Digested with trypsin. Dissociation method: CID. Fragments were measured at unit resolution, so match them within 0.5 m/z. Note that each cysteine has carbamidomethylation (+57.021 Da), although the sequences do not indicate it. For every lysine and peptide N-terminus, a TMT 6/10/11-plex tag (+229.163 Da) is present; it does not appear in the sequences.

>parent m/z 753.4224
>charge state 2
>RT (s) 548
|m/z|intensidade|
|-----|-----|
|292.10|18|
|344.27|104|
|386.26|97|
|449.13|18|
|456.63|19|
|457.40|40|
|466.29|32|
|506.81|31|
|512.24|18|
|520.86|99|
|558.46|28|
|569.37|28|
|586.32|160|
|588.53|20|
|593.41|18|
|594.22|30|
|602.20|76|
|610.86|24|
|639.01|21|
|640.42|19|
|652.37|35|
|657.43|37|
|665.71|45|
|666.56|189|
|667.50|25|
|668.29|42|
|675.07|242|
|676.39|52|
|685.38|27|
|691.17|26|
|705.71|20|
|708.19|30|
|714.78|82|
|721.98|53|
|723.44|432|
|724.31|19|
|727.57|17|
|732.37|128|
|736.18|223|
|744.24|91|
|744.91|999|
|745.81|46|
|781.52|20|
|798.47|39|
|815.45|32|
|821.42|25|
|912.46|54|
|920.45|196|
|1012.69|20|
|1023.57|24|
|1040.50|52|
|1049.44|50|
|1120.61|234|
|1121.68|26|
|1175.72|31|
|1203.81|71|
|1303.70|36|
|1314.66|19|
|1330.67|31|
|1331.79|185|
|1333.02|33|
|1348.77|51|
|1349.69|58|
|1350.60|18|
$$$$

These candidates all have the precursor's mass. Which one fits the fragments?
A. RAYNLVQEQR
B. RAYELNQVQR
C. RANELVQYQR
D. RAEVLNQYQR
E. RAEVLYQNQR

Answer: D

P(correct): 99%
Marked peaks: 1120.61: y9, 920.45: y7, 666.56: b9 2+, 1331.79: b9, 586.32: b3, 520.86: b7 2+, 386.26: b1, 744.24: precursor-H2O 2+, 1203.81: b8, 912.46: b6, 1040.50: b7, 1049.44: y8, 668.29: b4-NH3, 457.40: b2, 798.47: b5, 657.43: a4, 1303.70: a9, 466.29: y3, 1175.72: a8, 594.22: y4, 708.19: y5, 569.37: b3-NH3, 558.46: a3, 685.38: b4, 1121.68: y9 iso1, 821.42: y6, 1023.57: b7-NH3